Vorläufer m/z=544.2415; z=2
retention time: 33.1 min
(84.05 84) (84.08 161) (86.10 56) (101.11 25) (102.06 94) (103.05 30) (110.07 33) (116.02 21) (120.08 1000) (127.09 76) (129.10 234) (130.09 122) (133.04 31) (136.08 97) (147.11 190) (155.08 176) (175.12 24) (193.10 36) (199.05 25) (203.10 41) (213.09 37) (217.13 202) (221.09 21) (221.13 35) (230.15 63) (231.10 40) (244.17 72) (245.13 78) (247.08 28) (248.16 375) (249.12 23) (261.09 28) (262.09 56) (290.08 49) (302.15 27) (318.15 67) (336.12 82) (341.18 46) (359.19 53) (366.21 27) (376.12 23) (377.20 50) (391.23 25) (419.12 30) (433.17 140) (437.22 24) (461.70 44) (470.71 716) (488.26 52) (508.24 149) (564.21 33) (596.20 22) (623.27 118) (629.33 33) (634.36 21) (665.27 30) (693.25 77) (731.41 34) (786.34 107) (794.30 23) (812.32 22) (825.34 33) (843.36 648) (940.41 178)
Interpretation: FPGYDMETK - 99%
Molecular formula: C49H70N10O16S
Monoisotopic mass: 1086.4692 Da
Precursor mass error: -0.7 ppm
Explained intensity: 87%
Cleavages seen: 8 of 8
Organism: Gibberella zeae
Observed mass: 1086.468 Da
Stretches of unproven order: none
Fragment annotation:
(84.05 84)[immonium E-H2O] (84.08 161)[immonium K-NH3] (86.10 56)[?] (101.11 25)[immonium K] (102.06 94)[immonium E] (103.05 30)[?] (110.07 33)[?] (116.02 21)[?] (120.08 1000)[immonium F] (127.09 76)[int. PG-CO] (129.10 234)[y1-H2O] (130.09 122)[y1-NH3] (133.04 31)[?] (136.08 97)[immonium Y] (147.11 190)[y1] (155.08 176)[int. PG] (175.12 24)[?] (193.10 36)[int. GY-CO] (199.05 25)[?] (203.10 41)[int. ET-CO] (213.09 37)[int. ET-H2O] (217.13 202)[a2] (221.09 21)[int. GY] (221.13 35)[?] (230.15 63)[y2-H2O] (231.10 40)[int. ET] (244.17 72)[?] (245.13 78)[b2] (247.08 28)[int. DM] (248.16 375)[y2] (249.12 23)[?] (261.09 28)[int. ME] (262.09 56)[?] (290.08 49)[?] (302.15 27)[b3] (318.15 67)[int. PGY] (336.12 82)[int. GYD] (341.18 46)[?] (359.19 53)[y3-H2O] (366.21 27)[?] (376.12 23)[int. DME] (377.20 50)[y3] (391.23 25)[?] (419.12 30)[?] (433.17 140)[int. PGYD] (437.22 24)[?] (461.70 44)[y8-H2O++] (470.71 716)[y8++] (488.26 52)[?] (508.24 149)[y4] (564.21 33)[int. PGYDM] (596.20 22)[?] (623.27 118)[y5] (629.33 33)[?] (634.36 21)[?] (665.27 30)[?] (693.25 77)[int. PGYDME] (731.41 34)[?] (786.34 107)[y6] (794.30 23)[?] (812.32 22)[?] (825.34 33)[y7-H2O] (843.36 648)[y7] (940.41 178)[y8]

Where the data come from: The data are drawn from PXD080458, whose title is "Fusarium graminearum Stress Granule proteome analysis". Organism(s): Fusarium graminearum. Experimental condition: extract: stress granule-enriched fraction. Proteolysis: trypsin. Measured on Q Exactive.